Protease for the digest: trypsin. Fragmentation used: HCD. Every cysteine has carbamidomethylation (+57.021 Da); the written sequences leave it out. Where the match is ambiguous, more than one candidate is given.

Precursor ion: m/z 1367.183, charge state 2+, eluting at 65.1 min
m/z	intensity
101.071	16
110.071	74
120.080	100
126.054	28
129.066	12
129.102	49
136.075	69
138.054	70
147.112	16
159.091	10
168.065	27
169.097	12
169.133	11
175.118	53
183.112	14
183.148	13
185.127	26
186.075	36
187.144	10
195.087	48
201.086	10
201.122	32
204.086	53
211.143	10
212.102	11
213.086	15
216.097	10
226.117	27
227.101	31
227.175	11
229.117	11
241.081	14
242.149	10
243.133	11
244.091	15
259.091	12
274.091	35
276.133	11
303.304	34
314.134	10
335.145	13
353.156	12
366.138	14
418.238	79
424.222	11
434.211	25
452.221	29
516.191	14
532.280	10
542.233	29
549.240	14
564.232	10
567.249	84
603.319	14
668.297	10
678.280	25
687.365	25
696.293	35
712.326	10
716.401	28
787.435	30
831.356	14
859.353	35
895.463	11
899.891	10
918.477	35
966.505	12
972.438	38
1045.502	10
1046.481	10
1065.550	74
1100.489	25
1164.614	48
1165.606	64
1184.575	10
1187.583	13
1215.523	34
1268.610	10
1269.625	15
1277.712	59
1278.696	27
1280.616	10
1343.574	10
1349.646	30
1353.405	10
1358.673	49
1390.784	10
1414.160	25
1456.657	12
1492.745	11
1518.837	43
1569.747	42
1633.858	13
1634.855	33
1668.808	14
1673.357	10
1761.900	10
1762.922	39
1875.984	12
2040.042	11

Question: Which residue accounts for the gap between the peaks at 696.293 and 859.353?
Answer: Here the gap is 163.060, a match for tyrosine (Y) with its residue mass of 163.063.

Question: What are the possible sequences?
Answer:
1) HGGTVDEYLQDQLIVFMALANGVSR	0.99

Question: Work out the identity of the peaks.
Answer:
101.07	imm Q
110.07	imm H
120.08	imm F
136.08	imm Y
175.12	y(1)
183.11	int. TV-H2O
185.13	int. AL
195.09	b(2)
201.12	int. TV
216.10	int. GGT
227.18	int. LI
242.15	int. LQ
244.09	int. QD
335.15	b(4)-H2O
353.16	b(4)
418.24	y(4)
434.21	b(5)-H2O
452.22	b(5)
532.28	y(5)
549.24	b(6)-H2O
567.25	b(6)
603.32	y(6)
668.30	a(7)
678.28	b(7)-H2O
696.29	b(7)
716.40	y(7)
787.44	y(8)
831.36	a(8)
859.35	b(8)
918.48	y(9)
972.44	b(9)
1065.55	y(10)
1100.49	b(10)
1164.61	y(11)
1215.52	b(11)
1277.71	y(12)
1343.57	b(12)
1358.67	prec-NH3^2
1390.78	y(13)
1456.66	b(13)
1518.84	y(14)
1569.75	b(14)
1633.86	y(15)
1668.81	b(15)
1761.90	y(16)